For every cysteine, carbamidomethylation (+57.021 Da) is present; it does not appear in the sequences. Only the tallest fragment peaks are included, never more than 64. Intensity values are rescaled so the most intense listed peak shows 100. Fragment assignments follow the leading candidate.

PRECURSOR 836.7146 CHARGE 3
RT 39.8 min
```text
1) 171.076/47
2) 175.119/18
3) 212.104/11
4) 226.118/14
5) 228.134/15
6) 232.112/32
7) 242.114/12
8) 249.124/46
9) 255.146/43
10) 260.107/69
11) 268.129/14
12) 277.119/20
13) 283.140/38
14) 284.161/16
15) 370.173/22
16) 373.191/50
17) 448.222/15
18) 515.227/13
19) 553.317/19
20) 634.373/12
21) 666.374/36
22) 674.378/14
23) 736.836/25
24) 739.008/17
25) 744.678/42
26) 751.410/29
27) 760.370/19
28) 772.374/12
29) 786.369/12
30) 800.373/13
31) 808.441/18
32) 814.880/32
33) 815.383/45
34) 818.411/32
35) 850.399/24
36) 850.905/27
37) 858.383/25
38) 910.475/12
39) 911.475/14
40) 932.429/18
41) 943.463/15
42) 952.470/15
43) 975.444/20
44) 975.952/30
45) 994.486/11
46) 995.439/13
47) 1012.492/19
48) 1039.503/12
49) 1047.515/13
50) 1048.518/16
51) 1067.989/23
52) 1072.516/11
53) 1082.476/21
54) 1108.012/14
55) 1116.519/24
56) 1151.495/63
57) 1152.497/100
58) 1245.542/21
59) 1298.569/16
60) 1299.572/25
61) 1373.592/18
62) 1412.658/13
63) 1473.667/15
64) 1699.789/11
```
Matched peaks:
ion	m/z
y2	255.146
y7	858.383
y8	995.439
y9	1082.476
y10	1245.542
y11	1373.592
y12++	736.836
y13++	786.369
y14++	814.880
y15	1699.789
y15++	850.399
y17++	975.444
y19++	1067.989
y20++	1116.519
y20+++	744.678
b2	277.119
a2	249.124
internal AGV	228.134
internal PGQ	283.140
internal PGQS	370.173
y14++ 13C	815.383
y15++ 13C	850.905
y17++ 13C	975.952
Match: FEPGQSYAGVVQYSHSQMQEHV (98%)
Precursor mass error: +1.8 ppm | Explained intensity: 39% | Bonds covered: 13 of 21 | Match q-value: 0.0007 | Protein: Collagen alpha-1(VI) chain (COL6A1, P12109) | Location: 653-674 | Organism: Homo sapiens | Termini: one end was not made by the enzyme | Order taken from the database: F1-E2, G4-Q5, S6-Y7, S16-E20, H21-V22

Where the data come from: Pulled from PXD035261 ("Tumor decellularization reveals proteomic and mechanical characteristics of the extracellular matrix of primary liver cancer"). Taxon: Homo sapiens. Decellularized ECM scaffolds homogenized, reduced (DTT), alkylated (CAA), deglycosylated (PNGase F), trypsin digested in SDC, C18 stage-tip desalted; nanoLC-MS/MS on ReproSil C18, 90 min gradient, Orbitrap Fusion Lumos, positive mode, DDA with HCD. Peptides were generated by digestion with trypsin. The instrument was Orbitrap Fusion Lumos, and the fragmentation method was HCD.